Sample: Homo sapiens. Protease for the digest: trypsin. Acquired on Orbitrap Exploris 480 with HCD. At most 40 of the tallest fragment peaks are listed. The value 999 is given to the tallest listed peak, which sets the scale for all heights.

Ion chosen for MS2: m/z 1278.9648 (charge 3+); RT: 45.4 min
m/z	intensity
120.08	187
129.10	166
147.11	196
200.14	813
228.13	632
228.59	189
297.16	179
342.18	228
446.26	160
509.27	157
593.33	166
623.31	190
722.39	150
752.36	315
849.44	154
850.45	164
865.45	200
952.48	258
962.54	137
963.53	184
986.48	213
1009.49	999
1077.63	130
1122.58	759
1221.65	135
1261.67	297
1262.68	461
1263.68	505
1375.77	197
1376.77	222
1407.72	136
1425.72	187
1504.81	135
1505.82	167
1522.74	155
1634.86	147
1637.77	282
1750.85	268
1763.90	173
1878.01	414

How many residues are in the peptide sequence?
35 residues in total.

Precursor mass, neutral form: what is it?
3833.873 Da, obtained as 3 × (m/z − 1.00728).

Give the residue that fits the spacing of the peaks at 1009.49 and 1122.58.
The interval measures 113.09 and matches leucine or isoleucine (L/I), residue mass 113.08.

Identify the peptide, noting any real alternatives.
NINFSLSEALHAQSLTNMILDDEGVLGSIENSFQK
Match confidence: 0.99

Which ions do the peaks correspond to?
y1 (147.11), y4 (509.27), y5 (623.31), y6 (752.36), y7 (865.45), y8 (952.48), y9 (1009.49), y10 (1122.58), y11 (1221.65), y13 (1407.72), y14 (1522.74), y15 (1637.77), y16 (1750.85), b2 (228.13), b3 (342.18), b13 (1425.72), b18 2+ (986.48), y1-H2O (129.10), a2 (200.14), imm F (120.08)

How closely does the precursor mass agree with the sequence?
Calculated m/z 1278.9667 implies an error of -1.5 ppm.

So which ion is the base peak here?
The peak at m/z 1009.49 is y9: the last 9 residues (GSIENSFQK), charge 1+.